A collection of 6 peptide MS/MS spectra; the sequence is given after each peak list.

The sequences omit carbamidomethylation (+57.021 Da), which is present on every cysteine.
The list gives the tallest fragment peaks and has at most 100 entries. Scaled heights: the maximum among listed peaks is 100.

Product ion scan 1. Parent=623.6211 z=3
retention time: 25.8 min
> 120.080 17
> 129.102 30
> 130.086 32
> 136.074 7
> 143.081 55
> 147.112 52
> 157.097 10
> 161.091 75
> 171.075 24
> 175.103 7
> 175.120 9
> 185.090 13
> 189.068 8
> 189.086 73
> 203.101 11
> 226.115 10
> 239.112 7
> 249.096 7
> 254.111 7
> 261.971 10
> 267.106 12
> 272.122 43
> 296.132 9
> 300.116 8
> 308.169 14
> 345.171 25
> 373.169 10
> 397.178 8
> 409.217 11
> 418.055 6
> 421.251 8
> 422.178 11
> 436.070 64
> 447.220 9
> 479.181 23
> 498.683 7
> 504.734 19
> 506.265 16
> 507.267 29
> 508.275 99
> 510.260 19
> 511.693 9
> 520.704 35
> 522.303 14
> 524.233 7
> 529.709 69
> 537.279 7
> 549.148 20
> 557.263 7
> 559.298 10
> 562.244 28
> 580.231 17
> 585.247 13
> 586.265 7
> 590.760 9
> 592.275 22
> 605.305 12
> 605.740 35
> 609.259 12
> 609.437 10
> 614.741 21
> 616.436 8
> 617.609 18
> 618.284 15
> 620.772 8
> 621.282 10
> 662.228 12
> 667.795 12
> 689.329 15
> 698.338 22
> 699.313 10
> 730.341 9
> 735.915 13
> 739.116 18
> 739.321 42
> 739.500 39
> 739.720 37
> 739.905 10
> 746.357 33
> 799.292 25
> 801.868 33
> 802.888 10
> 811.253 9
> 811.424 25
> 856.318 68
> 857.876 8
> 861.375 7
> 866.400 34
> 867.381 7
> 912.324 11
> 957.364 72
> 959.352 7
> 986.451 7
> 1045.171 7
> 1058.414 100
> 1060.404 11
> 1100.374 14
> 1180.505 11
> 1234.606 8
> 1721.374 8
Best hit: HELRLEDDDGPGLCSR
How sure: highly likely
Could also be: none found
Molecular formula: C75H121N25O29S | Bond coverage: 10 of 15 | Protein: Stress-activated map kinase-interacting protein 1 homolog (sinh-1, Q9NA80)
Fragment matches: 175.120 y1 | 239.112 a2 | 249.096 b2-H2O | 267.106 b2 | 345.171 y6++ | 422.178 y3 | 447.220 b7++ | 504.734 b8++ | 562.244 b9++ | 590.760 b10++ | 592.275 y5 | 617.609 p-H2O+++ | 667.795 b12++ | 689.329 y6 | 746.357 y7 | 801.868 y14++ | 857.876 y15-NH3++ | 861.375 y8 | 866.400 y15++ | 1180.505 b10

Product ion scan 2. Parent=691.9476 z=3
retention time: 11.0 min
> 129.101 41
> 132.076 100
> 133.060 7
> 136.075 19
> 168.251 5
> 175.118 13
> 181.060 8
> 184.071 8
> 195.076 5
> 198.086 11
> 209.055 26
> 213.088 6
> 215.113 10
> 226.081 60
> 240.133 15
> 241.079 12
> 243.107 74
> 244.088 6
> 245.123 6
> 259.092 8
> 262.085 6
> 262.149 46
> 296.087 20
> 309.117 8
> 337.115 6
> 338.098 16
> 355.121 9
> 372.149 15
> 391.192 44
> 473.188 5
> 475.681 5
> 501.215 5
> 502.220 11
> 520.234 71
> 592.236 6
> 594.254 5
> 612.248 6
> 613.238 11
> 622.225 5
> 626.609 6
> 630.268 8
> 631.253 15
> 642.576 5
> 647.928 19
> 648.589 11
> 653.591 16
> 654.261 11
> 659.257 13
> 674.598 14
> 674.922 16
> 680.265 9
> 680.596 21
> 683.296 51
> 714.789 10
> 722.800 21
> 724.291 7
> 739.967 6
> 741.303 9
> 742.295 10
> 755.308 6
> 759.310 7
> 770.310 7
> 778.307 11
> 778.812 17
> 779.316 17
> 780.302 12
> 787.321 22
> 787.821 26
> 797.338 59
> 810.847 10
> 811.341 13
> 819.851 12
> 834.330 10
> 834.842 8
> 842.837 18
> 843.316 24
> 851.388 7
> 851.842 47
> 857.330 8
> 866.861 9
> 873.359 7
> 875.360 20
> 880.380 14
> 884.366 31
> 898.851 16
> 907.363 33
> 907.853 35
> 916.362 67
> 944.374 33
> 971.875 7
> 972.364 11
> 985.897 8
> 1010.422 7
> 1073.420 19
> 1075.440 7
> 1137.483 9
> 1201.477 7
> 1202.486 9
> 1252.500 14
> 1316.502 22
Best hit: NQEEEKDQEM(+15.99)NYEESR
How sure: almost certain
Could also be: none found
Molecular formula: C81H124N24O38S | Bond coverage: 14 of 15 | Protein: Vitellogenin-6 (vit-6, P18948)
Fragment matches: 136.075 immonium Y | 175.118 y1 | 215.113 a2 | 226.081 b2-NH3 | 241.079 int(EE-H2O) | 243.107 b2 | 245.123 y2-NH3 | 259.092 int(EE) | 262.085 int(M(+15.99)N) | 262.149 y2 | 355.121 b3-NH3 | 372.149 b3 | 391.192 y3 | 501.215 b8++ | 502.220 y4-H2O | 520.234 y4 | 592.236 y9-H2O++ | 683.296 y5 | 722.800 y11++ | 741.303 b6-NH3 | 778.812 y12-NH3++ | 779.316 y12-NH3++ isotope | 787.321 y12++ | 787.821 y12++ isotope | 797.338 y6 | 842.837 y13-H2O++ | 851.842 y13++ | 873.359 b7 | 880.380 y7-CH4SO | 884.366 y14-CH4SO++ | 907.363 y14-H2O++ | 907.853 y14-NH3++ | 916.362 y14++ | 944.374 y7 | 971.875 y15-NH3++ | 1073.420 y8 | 1201.477 y9 | 1202.486 y9 isotope | 1252.500 y10-CH4SO | 1316.502 y10

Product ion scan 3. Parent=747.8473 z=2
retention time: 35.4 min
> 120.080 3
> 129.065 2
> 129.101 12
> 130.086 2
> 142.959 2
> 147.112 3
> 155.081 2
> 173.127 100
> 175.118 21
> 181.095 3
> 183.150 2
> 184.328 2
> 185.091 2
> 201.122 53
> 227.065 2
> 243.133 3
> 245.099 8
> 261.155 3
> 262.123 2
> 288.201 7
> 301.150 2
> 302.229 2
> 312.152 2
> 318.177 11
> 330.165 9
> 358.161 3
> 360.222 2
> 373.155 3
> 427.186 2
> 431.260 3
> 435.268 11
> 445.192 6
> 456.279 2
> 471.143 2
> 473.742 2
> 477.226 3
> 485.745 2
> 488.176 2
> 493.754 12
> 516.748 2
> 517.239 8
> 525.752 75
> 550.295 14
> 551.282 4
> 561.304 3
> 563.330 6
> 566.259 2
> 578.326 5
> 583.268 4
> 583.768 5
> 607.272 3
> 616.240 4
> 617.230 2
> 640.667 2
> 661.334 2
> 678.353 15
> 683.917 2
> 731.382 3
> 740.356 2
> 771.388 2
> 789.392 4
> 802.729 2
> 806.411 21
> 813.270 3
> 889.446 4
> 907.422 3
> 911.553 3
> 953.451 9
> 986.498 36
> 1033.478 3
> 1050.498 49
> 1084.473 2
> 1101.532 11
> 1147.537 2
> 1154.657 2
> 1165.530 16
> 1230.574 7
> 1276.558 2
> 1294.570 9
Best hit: SLEDPM(+15.99)QQDFIR
How sure: almost certain
Could also be: none found
Molecular formula: C63H99N17O23S | Bond coverage: 10 of 11 | Protein: Protein kinase domain-containing protein (hpo-11, G5ED17)
Fragment matches: 120.080 immonium F | 173.127 a2 | 175.118 y1 | 201.122 b2 | 243.133 int(LE) | 288.201 y2 | 312.152 b3-H2O | 330.165 b3 | 358.161 int(LED) | 373.155 int(PM(+15.99)Q) | 435.268 y3 | 445.192 b4 | 477.226 y7++ | 488.176 int(DPM(+15.99)Q) | 493.754 y8-CH4SO++ | 516.748 y8-H2O++ | 517.239 y8-NH3++ | 525.752 y8++ | 550.295 y4 | 583.268 y9++ | 583.768 y9++ isotope | 616.240 int(PM(+15.99)QQD) | 661.334 y5-NH3 | 678.353 y5 | 789.392 y6-NH3 | 806.411 y6 | 889.446 y7-CH4SO | 953.451 y7 | 986.498 y8-CH4SO | 1033.478 y8-NH3 | 1050.498 y8 | 1101.532 y9-CH4SO | 1165.530 y9 | 1230.574 y10-CH4SO | 1276.558 y10-H2O | 1294.570 y10

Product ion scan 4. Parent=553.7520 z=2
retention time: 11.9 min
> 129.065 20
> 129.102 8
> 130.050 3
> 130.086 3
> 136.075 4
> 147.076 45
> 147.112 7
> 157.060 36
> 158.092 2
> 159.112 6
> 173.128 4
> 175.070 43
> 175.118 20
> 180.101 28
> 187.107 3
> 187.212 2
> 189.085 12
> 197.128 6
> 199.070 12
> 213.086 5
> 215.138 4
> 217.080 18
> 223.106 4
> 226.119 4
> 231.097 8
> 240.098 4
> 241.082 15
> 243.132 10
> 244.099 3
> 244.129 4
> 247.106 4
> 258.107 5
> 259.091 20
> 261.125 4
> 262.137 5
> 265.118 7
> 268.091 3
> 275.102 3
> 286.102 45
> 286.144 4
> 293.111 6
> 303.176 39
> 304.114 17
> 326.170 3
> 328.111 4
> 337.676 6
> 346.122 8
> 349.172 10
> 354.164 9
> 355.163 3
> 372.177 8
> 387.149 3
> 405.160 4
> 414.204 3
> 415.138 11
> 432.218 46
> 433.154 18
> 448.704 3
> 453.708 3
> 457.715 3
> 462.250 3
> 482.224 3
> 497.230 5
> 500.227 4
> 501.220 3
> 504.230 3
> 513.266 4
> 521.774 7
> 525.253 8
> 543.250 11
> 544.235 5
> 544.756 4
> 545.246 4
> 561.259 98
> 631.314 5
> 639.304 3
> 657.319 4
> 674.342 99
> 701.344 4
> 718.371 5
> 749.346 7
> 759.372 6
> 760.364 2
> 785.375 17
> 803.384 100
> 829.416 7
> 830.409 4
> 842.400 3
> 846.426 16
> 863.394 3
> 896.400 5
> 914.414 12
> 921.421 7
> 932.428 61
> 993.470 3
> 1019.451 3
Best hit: SSEELEEQR
How sure: almost certain
Could also be: none found
Molecular formula: C43H71N13O21 | Bond coverage: 8 of 8
Fragment matches: 147.076 a2 | 157.060 b2-H2O | 158.092 y1-NH3 | 175.070 b2 | 175.118 y1 | 189.085 int(SE-CO) | 199.070 int(SE-H2O) | 215.138 int(EL-CO) | 217.080 int(SE) | 231.097 int(EE-CO) | 240.098 int(EQ-H2O) | 241.082 int(EE-H2O) | 243.132 int(EL) | 258.107 int(EQ) | 259.091 int(EE) | 286.102 b3-H2O | 303.176 y2 | 304.114 b3 | 328.111 int(SEE-H2O) | 337.676 y5++ | 346.122 int(SEE) | 354.164 int(EEL-H2O) | 372.177 int(EEL) | 387.149 int(EEQ) | 405.160 a4 | 414.204 y3-H2O | 432.218 y3 | 433.154 b4 | 457.715 y7-H2O++ | 501.220 int(EELE) | 543.250 y4-H2O | 544.235 y4-NH3 | 561.259 y4 | 657.319 y5-NH3 | 674.342 y5 | 785.375 y6-H2O | 803.384 y6 | 914.414 y7-H2O | 932.428 y7 | 1019.451 y8

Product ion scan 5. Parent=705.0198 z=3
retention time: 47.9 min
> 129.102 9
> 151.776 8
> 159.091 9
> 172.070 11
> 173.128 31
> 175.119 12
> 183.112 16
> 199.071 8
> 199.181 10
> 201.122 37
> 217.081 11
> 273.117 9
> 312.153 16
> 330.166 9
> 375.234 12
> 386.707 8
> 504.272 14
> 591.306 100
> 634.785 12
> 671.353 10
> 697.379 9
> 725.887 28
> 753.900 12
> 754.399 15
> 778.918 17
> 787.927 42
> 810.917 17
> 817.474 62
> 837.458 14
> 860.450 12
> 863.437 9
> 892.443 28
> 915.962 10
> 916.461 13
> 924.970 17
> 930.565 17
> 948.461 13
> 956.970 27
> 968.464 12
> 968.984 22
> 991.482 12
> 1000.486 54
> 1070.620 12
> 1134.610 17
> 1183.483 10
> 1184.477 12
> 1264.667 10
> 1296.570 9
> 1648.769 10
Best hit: LSEYNDKEGM(+15.99)ILLSELSR
How sure: almost certain
Could also be: none found
Molecular formula: C90H149N23O33S | Bond coverage: 12 of 17 | Protein: Eukaryotic translation initiation factor 2 subunit 1 (eif-2alpha, Q9BKU3)
Fragment matches: 173.128 a2 | 175.119 y1 | 183.112 b2-H2O | 199.071 int(SE-H2O) | 201.122 b2 | 217.081 int(SE) | 312.153 b3-H2O | 330.166 b3 | 375.234 y3 | 504.272 y4 | 591.306 y5 | 753.900 y13++ | 754.399 y13++ isotope | 778.918 y14-CH4SO++ | 810.917 y14++ | 817.474 y7 | 860.450 y15-CH4SO++ | 892.443 y15++ | 924.970 y16-CH4SO++ | 930.565 y8 | 948.461 y16-NH3++ | 956.970 y16++ | 991.482 y17-H2O++ | 1000.486 y17++ | 1070.620 y10-CH4SO | 1134.610 y10 | 1183.483 b10 | 1184.477 b10 isotope | 1296.570 b11

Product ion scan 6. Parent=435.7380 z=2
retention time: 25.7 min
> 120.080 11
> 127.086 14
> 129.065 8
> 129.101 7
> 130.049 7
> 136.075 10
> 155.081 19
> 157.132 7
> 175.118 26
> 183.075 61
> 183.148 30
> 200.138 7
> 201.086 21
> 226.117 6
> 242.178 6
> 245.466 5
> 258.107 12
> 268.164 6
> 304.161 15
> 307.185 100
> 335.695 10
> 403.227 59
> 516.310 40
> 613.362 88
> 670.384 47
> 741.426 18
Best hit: (+42.01)-SAGPIVER
How sure: almost certain
Could also be: none found
Molecular formula: C37H63N11O13 | Bond coverage: 7 of 7
Fragment matches: 127.086 int(GP-CO) | 129.065 int(AG) | 130.049 b1 | 155.081 int(GP) | 175.118 y1 | 183.075 b2-H2O | 201.086 b2 | 226.117 int(AGP) | 258.107 b3 | 268.164 int(GPI) | 304.161 y2 | 307.185 y5++ | 335.695 y6++ | 403.227 y3 | 516.310 y4 | 613.362 y5 | 670.384 y6 | 741.426 y7

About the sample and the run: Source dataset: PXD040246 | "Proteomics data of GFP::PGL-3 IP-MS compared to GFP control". The sample was prepared from Caenorhabditis elegans. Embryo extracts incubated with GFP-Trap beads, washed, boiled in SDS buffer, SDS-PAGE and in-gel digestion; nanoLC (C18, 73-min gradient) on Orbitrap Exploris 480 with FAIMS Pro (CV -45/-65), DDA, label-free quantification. Sample conditions: material: embryos; treatment: heat stress (26 °C); extract: GFP-Trap immunoprecipitation. Digestion: trypsin. Acquisition details: instrument Orbitrap Exploris 480, fragmentation HCD.